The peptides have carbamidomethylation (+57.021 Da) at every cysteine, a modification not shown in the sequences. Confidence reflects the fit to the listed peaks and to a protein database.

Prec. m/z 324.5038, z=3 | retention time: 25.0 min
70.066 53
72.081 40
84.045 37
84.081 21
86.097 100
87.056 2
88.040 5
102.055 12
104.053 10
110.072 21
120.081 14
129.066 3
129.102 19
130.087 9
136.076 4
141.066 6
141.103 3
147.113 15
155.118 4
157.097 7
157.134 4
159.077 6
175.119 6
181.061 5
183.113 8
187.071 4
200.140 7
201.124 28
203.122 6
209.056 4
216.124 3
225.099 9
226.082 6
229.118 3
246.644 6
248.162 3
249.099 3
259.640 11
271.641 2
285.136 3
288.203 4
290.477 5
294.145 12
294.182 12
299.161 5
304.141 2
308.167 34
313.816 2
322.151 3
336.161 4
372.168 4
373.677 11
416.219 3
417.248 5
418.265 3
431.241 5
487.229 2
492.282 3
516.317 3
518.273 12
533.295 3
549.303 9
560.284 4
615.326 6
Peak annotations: 86.10 -> immonium L/I, 70.07 -> immonium P, 84.05 -> immonium E-H2O, 308.17 -> y5^2, 110.07 -> immonium H, 84.08 -> immonium K-NH3, 129.10 -> y1-H2O, 147.11 -> y1, 120.08 -> immonium F, 102.06 -> a1, 518.27 -> y4, 294.18 -> y2, 259.64 -> y4^2, 225.10 -> internal SH, 130.09 -> y1-NH3, 615.33 -> y5, 226.08 -> b2-H2O, 431.24 -> y3, 299.16 -> y5-H2O^2, 372.17 -> internal SHF, 285.14 -> internal HF, 322.15 -> internal PSH, 216.12 -> y3^2, 87.06 -> immonium N, 304.14 -> internal PSH-H2O
Assignment: ENLPSHFK
Est. probability: 99%
Also possible: none close
Mods: none; Formula: C44H66N12O13; Theoretical neutral mass: 970.4872 Da; Bond coverage: 5 of 7; Taxon: Mus musculus; Precursor neutral mass: 970.490 Da; Order taken from the database: E1-L3

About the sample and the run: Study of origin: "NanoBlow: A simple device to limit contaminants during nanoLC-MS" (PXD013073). Sample origin: Mus musculus. Sample conditions: material: brain tryptic digest; dose: 100 ng peptide injected. Cleavage enzyme: trypsin. MS/MS on Q Exactive, fragmentation by HCD.